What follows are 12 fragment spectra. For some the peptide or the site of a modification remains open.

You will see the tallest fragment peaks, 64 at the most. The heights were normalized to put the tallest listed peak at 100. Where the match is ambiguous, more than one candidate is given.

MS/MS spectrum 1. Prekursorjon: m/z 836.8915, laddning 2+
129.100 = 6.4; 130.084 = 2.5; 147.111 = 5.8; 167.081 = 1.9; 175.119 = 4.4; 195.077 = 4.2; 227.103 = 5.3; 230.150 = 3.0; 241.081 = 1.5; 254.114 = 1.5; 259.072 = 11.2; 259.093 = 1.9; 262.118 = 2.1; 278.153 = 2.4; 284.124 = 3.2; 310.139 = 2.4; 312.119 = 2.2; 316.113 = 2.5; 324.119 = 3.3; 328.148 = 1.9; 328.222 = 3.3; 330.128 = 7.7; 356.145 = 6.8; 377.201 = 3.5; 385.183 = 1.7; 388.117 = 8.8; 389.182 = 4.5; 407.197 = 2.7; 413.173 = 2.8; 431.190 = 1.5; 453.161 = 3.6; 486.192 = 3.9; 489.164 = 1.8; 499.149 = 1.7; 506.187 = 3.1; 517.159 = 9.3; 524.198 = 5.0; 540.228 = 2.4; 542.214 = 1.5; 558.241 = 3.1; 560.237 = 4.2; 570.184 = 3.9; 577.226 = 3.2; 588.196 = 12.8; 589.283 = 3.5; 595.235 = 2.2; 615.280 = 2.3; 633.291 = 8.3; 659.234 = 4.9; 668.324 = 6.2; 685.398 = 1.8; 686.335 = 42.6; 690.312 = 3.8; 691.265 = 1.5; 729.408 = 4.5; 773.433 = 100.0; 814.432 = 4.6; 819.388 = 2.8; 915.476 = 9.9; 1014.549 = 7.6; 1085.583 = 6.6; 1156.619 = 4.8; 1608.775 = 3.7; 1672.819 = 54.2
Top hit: [-17.0265]-QM[+15.9949]EEAAVTKPPDTEK 99%
Mods: cyclisation to pyroglutamate on the N-terminus and oxidation on M2
Labelled peaks: 686.335 y6 | 588.196 b5 | 259.072 b2 | 915.476 y8 | 517.159 b4 | 388.117 b3 | 330.128 int EEA | 1014.549 y9 | 1085.583 y10 | 668.324 y6-18 | 147.111 y1 | 524.198 b5-64 | 659.234 b6 | 1156.619 y11 | 814.432 y7 | 195.077 b2-64 | 570.184 b5-18 | 690.312 b13-18^2 | 453.161 b4-64 | 589.283 y5 | 377.201 y3 | 324.119 b3-64 | 130.084 y1-17 | 540.228 int PPDTE | 310.139 int PPD | 595.235 b6-64 | 312.119 int EEA-18 | 489.164 a4 | 499.149 b4-18

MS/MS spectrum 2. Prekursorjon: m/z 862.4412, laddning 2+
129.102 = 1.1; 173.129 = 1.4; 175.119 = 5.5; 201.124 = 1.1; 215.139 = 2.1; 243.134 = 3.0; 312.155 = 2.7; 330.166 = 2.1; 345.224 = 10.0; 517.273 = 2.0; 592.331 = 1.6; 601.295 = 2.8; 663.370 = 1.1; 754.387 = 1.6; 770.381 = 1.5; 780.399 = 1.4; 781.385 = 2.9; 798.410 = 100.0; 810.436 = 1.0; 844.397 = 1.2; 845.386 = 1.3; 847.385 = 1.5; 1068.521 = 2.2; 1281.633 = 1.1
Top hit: IESINVEEFAGTSLSK 90%
Mods: none
Labelled peaks: 243.134 b2 | 312.155 b3-18 | 1068.521 y10 | 330.166 b3 | 215.139 a2 | 592.331 y6 | 1281.633 y12 | 663.370 y7 | 129.102 y1-18 | 810.436 y8

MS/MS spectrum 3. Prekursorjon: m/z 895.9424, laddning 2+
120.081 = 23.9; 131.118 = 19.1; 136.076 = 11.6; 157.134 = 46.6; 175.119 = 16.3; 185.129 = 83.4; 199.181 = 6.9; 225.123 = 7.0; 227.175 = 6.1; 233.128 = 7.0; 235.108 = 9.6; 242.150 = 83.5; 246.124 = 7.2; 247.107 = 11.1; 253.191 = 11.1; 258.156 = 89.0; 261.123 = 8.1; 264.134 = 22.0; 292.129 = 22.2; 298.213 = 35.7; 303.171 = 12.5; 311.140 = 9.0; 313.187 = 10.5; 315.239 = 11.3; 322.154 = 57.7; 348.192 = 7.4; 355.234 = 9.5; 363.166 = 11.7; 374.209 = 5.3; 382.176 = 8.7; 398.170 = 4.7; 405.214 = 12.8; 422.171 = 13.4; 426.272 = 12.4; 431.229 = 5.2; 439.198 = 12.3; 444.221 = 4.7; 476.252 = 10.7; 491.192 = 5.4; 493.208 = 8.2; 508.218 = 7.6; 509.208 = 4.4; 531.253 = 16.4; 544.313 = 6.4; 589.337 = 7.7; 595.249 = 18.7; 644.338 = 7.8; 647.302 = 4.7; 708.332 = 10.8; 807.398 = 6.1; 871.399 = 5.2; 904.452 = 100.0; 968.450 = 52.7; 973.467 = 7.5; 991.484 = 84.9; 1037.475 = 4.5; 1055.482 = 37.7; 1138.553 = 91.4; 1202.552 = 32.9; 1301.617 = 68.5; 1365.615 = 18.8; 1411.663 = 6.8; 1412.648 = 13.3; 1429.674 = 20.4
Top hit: ALIQYFSPYLSADM[+15.9949]R 99%
Mods: oxidation on M14
Labelled peaks: 904.452 y8-64 | 1138.553 y10-64 | 258.156 y2-64 | 991.484 y9-64 | 185.129 b2 | 1301.617 y11-64 | 322.154 y2 | 968.450 y8 | 157.134 a2 | 1055.482 y9 | 298.213 b3 | 1202.552 y10 | 120.081 F immonium | 1429.674 y12-64 | 1365.615 y11 | 595.249 y5 | 531.253 y5-64 | 175.119 y1 | 405.214 int IQY | 426.272 b4 | 439.198 int QYF | 136.076 Y immonium | 708.332 y6 | 355.234 int LIQ | 644.338 y6-64 | 589.337 b5 | 508.218 y4 | 807.398 y7-64 | 491.192 y4-17 | 374.209 int PYL | 871.399 y7 | 647.302 int PYLSAD | 444.221 y4-64 | 398.170 int YFS | 1037.475 y9-18

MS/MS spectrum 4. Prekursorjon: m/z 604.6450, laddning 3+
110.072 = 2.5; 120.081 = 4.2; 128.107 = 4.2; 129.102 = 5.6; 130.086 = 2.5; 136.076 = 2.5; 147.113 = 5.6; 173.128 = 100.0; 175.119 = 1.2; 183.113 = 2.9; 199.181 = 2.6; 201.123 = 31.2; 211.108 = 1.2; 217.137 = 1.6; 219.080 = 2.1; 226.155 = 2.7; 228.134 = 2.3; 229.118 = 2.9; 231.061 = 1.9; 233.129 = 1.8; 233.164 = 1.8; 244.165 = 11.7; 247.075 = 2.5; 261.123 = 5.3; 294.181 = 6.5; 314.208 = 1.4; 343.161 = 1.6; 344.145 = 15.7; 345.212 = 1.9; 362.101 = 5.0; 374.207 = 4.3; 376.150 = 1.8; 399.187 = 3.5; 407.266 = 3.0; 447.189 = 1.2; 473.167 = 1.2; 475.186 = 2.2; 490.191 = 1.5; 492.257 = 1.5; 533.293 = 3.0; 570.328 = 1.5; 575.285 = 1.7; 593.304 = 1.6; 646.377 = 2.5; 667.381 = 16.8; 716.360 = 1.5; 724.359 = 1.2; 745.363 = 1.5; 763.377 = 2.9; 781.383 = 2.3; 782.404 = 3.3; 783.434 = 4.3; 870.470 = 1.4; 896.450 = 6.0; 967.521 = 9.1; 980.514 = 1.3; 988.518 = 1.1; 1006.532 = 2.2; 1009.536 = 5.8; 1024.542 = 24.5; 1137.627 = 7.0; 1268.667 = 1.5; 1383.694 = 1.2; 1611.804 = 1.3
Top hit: SILDDMLGPSHLTSTPK 99%
Mods: none
Labelled peaks: 173.128 a2 | 201.123 b2 | 1024.542 y10 | 344.145 int LDD | 244.165 y2 | 967.521 y9 | 1137.627 y11 | 147.113 y1 | 129.102 y1-18 | 362.101 int DDM | 783.434 y7 | 533.293 y5 | 183.113 b2-18 | 229.118 int LD | 226.155 y2-18 | 247.075 int DM | 110.072 H immonium | 646.377 y6 | 130.086 y1-17 | 475.186 int LDDM | 1006.532 y10-18 | 219.080 int DM-28 | 231.061 int DD | 345.212 y3 | 1268.667 y12 | 314.208 b3 | 870.470 y8 | 1611.804 y15 | 1383.694 y13

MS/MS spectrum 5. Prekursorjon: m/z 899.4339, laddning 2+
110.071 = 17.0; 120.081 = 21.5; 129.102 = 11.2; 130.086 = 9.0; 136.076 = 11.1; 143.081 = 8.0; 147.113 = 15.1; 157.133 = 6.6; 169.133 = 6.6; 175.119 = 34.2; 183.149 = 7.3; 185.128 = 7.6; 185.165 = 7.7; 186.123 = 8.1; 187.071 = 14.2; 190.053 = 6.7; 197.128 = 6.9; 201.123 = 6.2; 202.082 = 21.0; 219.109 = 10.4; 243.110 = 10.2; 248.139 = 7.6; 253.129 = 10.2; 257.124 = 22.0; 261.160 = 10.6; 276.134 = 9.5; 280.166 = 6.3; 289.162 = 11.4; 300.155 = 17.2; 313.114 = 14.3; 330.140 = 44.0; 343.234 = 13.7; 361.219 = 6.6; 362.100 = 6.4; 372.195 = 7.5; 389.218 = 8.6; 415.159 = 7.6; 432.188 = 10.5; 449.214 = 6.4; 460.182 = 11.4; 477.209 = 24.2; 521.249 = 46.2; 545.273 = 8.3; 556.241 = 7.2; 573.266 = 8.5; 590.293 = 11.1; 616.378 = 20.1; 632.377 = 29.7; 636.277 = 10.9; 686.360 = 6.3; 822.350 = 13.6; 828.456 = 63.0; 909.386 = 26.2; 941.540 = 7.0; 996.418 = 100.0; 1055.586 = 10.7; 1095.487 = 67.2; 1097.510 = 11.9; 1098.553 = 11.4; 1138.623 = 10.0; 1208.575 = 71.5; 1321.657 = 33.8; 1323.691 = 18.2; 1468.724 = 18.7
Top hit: SNQFLLVSSWDC[+57.0215]SVR 99%
Mods: carbamidomethylation on C12
Labelled peaks: 996.418 y8 | 1208.575 y10 | 1095.487 y9 | 521.249 y4 | 330.140 b3 | 175.119 y1 | 1321.657 y11 | 909.386 y7 | 477.209 b4 | 120.081 F immonium | 202.082 b2 | 1468.724 y12 | 313.114 b3-17 | 822.350 y6 | 460.182 b4-17 | 590.293 b5 | 636.277 y5 | 261.160 int FL | 243.110 int NQ | 276.134 int QF | 389.218 int QFL | 573.266 b5-17 | 248.139 int QF-28 | 361.219 y3 | 449.214 a4

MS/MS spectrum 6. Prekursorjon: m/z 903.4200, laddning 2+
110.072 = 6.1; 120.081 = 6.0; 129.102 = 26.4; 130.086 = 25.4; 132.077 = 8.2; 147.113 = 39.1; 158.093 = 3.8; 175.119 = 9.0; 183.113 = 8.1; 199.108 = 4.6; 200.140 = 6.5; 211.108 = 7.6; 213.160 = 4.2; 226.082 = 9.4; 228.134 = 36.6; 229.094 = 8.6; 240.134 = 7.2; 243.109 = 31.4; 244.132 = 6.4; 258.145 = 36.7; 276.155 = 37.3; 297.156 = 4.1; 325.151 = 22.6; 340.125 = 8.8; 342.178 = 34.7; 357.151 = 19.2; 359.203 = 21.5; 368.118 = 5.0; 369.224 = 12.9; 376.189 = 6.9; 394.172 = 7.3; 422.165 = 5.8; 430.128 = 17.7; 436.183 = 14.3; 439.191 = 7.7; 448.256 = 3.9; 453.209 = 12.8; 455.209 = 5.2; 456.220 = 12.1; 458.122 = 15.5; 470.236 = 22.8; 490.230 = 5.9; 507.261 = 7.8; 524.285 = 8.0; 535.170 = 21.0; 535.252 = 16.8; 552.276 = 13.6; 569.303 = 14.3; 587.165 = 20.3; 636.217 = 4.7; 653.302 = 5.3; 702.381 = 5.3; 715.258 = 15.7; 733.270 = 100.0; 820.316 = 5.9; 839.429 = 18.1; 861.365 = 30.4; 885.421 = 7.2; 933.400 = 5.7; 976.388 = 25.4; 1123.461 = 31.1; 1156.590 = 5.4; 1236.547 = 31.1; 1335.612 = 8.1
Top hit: FAM[+15.9949]AC[+57.0215]EAVQEGNIPPR 50%; alternatively VQNYWTNQHFPDEK 5%
More than one peptide fits the precursor and some of the fragments.
Labelled peaks for the leading candidate: 369.224 y3 | 175.119 y1 | 120.081 F immonium | 158.093 y1-17

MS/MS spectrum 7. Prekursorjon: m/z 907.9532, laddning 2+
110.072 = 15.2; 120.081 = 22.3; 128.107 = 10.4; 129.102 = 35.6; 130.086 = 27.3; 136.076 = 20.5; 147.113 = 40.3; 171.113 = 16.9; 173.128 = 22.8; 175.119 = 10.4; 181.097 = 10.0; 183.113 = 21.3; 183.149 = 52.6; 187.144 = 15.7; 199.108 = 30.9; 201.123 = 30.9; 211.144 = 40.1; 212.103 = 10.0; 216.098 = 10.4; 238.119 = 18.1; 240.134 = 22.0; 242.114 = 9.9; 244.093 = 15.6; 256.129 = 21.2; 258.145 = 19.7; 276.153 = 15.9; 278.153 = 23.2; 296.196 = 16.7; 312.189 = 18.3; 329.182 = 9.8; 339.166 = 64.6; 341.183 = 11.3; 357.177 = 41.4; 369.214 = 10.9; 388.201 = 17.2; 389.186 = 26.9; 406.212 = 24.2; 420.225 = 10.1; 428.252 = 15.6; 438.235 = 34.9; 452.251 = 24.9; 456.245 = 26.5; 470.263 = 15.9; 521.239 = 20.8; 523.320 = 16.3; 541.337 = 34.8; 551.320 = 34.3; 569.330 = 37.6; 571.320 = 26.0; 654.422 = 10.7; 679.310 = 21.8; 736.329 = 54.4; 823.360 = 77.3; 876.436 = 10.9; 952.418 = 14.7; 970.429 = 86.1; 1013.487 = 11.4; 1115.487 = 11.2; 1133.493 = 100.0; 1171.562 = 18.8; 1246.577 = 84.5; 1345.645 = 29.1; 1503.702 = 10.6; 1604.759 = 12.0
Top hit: LPTGTVLYFSGGTDQMK 99%
Mods: none
Labelled peaks: 1133.493 y10 | 970.429 y9 | 1246.577 y11 | 823.360 y8 | 736.329 y7 | 183.149 a2 | 357.177 int PTGT | 147.113 y1 | 211.144 b2 | 569.330 b6 | 129.102 y1-18 | 541.337 a6 | 551.320 b6-18 | 201.123 int TV | 199.108 int PT | 1345.645 y12 | 130.086 y1-17 | 389.186 y3-17 | 456.245 int PTGTV | 452.251 b5-18 | 406.212 y3 | 278.153 y2 | 173.128 int TV-28 | 120.081 F immonium | 240.134 int GTV-18 | 679.310 y6 | 183.113 int TV-18 | 256.129 int PTG | 521.239 y4 | 136.076 Y immonium | 258.145 int GTV | 312.189 b3 | 238.119 int PTG-18 | 388.201 y3-18 | 171.113 int PT-28 | 470.263 b5 | 244.093 int DQ | 952.418 y9-18 | 1604.759 y15 | 1115.487 y10-18 | 369.214 b4 | 1503.702 y14 | 216.098 int GGT | 181.097 int PT-18

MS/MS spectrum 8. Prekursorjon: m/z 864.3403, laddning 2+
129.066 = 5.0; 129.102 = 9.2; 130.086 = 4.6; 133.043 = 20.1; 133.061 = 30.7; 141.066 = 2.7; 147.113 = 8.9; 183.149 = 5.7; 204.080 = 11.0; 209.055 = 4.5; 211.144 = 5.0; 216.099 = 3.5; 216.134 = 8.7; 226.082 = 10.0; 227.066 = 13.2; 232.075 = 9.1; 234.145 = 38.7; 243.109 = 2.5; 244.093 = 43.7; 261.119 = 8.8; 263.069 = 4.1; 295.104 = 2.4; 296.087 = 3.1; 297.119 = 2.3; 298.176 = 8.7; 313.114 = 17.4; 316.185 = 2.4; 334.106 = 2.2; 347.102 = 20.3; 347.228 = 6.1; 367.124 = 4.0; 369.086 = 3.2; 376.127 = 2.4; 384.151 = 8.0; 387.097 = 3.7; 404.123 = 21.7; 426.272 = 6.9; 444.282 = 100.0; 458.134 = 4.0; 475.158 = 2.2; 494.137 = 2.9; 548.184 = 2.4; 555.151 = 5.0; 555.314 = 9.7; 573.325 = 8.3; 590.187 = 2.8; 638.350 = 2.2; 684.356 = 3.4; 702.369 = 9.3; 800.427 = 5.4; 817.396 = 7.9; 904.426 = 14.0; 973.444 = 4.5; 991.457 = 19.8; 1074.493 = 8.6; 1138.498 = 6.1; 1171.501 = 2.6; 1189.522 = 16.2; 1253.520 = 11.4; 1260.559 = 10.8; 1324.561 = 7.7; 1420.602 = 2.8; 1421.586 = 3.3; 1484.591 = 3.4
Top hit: DQC[+57.0215]ADM[+15.9949]SSDEEPLSK 99%
Mods: carbamidomethylation on C3 and oxidation on M6
Labelled peaks: 444.282 y4 | 244.093 b2 | 234.145 y2 | 404.123 b3 | 347.102 int C[+57.0215]AD | 133.043 C(cam) immonium | 991.457 y9 | 1189.522 y11-64 | 904.426 y8 | 227.066 b2-17 | 1253.520 y11 | 204.080 int C[+57.0215]A-28 | 1260.559 y12-64 | 226.082 b2-18 | 555.314 y5-18 | 702.369 y6 | 129.102 y1-18 | 232.075 int C[+57.0215]A | 147.113 y1 | 216.134 y2-18 | 298.176 int PLS | 1074.493 y10-64 | 573.325 y5 | 817.396 y7 | 1324.561 y12 | 426.272 y4-18 | 1138.498 y10 | 347.228 y3 | 183.149 int PL-28 | 211.144 int PL | 130.086 y1-17 | 973.444 y9-18 | 263.069 int DM[+15.9949] | 458.134 b4-17 | 387.097 b3-17 | 216.099 a2 | 1484.591 y13 | 684.356 y6-18 | 494.137 int C[+57.0215]ADM[+15.9949] | 590.187 b5 | 376.127 a3 | 475.158 b4 | 334.106 int ADM[+15.9949]

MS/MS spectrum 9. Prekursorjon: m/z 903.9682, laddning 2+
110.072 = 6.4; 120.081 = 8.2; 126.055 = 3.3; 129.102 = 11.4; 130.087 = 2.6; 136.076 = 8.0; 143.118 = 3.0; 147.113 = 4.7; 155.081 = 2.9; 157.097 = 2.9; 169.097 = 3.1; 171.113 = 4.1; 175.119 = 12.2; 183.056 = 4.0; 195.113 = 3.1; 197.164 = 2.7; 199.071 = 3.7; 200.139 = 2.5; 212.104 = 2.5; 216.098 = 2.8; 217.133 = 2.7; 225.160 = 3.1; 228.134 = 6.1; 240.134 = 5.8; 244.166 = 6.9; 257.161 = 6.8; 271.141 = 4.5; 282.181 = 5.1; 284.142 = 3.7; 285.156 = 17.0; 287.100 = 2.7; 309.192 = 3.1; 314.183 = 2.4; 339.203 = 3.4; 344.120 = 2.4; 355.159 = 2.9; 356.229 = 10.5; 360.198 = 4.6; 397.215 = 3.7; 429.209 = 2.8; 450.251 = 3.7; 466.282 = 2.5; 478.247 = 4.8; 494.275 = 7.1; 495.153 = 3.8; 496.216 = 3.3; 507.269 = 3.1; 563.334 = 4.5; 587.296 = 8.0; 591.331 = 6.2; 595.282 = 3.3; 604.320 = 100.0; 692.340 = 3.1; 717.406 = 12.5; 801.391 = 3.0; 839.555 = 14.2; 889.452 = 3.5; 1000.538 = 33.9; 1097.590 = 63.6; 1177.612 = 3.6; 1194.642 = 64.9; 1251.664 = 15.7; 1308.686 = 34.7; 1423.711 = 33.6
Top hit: GGIGVDGGPPPWIPFGQR 99%
Mods: none
Labelled peaks: 604.320 y5 | 1194.642 y10 | 1097.590 y9 | 1308.686 y12 | 1000.538 y8 | 1423.711 y13 | 285.156 b4 | 1251.664 y11 | 717.406 y6 | 175.119 y1 | 129.102 int GV-28 | 120.081 F immonium | 587.296 y5-17 | 494.275 int PPWI | 257.161 a4 | 591.331 int PPPWI | 228.134 b3 | 478.247 int PPPW | 360.198 y3 | 171.113 int GI | 284.142 int PW | 1177.612 y10-17 | 595.282 b8-18 | 195.113 int PP | 692.340 b9-18 | 507.269 y4 | 143.118 int GI-28 | 155.081 int GP | 157.097 int GV | 200.139 a3 | 212.104 int GGP

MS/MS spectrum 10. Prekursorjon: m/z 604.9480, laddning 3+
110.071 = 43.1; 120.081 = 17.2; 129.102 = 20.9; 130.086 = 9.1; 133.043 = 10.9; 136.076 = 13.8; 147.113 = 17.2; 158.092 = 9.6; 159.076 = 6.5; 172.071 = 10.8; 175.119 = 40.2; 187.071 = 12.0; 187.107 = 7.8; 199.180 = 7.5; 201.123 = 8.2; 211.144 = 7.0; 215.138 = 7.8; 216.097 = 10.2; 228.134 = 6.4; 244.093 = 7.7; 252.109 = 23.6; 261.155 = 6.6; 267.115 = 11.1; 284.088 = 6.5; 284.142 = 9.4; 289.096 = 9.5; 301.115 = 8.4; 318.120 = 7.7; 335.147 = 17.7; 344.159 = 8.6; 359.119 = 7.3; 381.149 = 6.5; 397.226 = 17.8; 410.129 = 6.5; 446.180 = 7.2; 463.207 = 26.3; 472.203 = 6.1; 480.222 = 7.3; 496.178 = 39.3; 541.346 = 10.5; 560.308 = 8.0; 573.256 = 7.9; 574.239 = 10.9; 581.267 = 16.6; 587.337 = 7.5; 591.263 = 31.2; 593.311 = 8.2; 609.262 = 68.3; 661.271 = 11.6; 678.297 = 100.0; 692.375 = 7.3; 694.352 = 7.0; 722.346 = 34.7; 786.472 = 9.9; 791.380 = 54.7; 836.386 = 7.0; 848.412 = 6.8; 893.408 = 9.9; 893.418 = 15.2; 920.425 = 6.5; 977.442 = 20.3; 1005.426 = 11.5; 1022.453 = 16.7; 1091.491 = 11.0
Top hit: HNEDLLNGELSQQC[+57.0215]R 99%
Mods: carbamidomethylation on C14
Labelled peaks: 678.297 y5 | 609.262 b5 | 791.380 y6 | 110.071 H immonium | 175.119 y1 | 496.178 b4 | 722.346 b6 | 591.263 y4 | 463.207 y3 | 252.109 b2 | 977.442 y8 | 335.147 y2 | 1022.453 b9 | 581.267 a5 | 187.071 int GE | 661.271 y5-17 | 1005.426 b9-17 | 1091.491 y9 | 133.043 C(cam) immonium | 574.239 y4-17 | 172.071 int NG | 216.097 int SQ | 893.408 b8 | 158.092 y1-17 | 289.096 int QC[+57.0215] | 301.115 int NGE | 201.123 int LS | 573.256 y4-18 | 318.120 y2-17 | 244.093 int NE | 359.119 int NED | 480.222 y8-18^2 | 446.180 y3-17 | 836.386 b7 | 694.352 a6 | 159.076 int GE-28 | 920.425 y7 | 381.149 b3 | 228.134 int LN | 472.203 int NEDL

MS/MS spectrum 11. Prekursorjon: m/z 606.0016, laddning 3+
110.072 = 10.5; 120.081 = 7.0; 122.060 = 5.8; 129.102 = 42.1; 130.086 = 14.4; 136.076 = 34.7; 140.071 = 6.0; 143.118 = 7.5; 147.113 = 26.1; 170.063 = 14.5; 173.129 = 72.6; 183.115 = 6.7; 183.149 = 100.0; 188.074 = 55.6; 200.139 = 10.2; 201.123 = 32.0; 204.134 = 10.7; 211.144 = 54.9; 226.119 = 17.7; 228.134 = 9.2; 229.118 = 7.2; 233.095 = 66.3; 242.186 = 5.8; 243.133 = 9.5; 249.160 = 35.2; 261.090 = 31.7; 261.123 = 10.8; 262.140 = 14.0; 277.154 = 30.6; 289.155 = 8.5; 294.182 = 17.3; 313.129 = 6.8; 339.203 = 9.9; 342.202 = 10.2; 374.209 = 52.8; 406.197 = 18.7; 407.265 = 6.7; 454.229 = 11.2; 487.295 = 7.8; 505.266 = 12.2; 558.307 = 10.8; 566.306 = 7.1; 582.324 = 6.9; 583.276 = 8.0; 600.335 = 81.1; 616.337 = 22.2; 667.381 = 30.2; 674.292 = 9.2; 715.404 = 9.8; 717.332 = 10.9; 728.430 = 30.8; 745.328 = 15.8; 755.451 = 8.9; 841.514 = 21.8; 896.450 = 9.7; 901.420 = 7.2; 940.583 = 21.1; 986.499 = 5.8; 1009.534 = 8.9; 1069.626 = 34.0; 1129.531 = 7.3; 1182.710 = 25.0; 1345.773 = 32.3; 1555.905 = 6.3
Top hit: MEPIYLEVIKPQIDK 99%
Mods: none
Labelled peaks: 600.335 y5 | 233.095 a2 | 374.209 int PIY | 129.102 y1-18 | 136.076 Y immonium | 1069.626 y9 | 1345.773 y11 | 261.090 b2 | 728.430 y6 | 147.113 y1 | 1182.710 y10 | 616.337 int PIYLE | 841.514 y7 | 940.583 y8 | 406.197 int YLE | 130.086 y1-17 | 262.140 y2 | 505.266 int YLEV | 454.229 int PQID | 342.202 int LEV | 339.203 int PQI | 715.404 int PIYLEV | 487.295 int PIYL | 582.324 y5-18 | 1555.905 y13

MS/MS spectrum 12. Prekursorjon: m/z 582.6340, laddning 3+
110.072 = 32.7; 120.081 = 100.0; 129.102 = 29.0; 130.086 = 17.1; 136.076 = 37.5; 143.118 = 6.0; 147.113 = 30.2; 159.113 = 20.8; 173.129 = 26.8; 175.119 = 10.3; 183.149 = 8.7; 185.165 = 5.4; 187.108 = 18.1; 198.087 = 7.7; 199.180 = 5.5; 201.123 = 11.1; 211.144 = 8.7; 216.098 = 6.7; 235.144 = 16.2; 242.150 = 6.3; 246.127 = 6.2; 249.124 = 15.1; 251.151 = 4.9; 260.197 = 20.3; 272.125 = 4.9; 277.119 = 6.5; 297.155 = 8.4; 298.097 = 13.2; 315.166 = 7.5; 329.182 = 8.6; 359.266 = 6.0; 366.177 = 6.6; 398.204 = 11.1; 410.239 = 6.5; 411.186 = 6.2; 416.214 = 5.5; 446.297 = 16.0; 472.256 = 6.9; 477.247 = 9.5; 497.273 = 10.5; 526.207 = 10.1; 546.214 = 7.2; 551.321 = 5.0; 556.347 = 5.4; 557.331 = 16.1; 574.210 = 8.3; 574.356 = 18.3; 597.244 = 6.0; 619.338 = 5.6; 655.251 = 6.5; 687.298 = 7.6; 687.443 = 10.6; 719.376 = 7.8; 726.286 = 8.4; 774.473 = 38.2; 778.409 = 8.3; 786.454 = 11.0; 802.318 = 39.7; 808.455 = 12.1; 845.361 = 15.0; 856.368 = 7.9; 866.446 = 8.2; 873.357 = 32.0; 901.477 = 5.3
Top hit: FEC[+57.0215]HLDAVSIQSVLK 99%
Mods: carbamidomethylation on C3
Labelled peaks: 120.081 F immonium | 802.318 b6 | 774.473 y7 | 110.072 H immonium | 873.357 b7 | 147.113 y1 | 129.102 y1-18 | 173.129 int SI-28 | 159.113 int VS-28 | 260.197 y2 | 574.356 y5 | 187.108 int VS | 130.086 y1-17 | 557.331 y5-17 | 446.297 y4 | 249.124 a2 | 845.361 a7 | 298.097 int C[+57.0215]H | 201.123 int SI | 687.443 y6 | 526.207 int C[+57.0215]HLD | 329.182 int SIQ | 297.155 int QSV-18 | 574.210 b4 | 198.087 int QS-18 | 687.298 b5 | 315.166 int QSV | 546.214 a4 | 216.098 int QS | 366.177 int HLD | 277.119 b2 | 242.150 int IQ | 359.266 y3 | 416.214 int SIQS | 556.347 y5-18 | 251.151 int HL

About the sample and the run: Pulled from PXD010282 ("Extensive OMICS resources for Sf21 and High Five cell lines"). Organisms in this study: Spodoptera frugiperda and Trichoplusia ni. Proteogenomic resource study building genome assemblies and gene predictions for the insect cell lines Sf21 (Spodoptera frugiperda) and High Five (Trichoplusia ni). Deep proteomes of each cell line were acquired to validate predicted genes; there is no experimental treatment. The proteins underwent trypsin digestion. Fragments with a clear isotope pattern were recalculated as singly charged ions.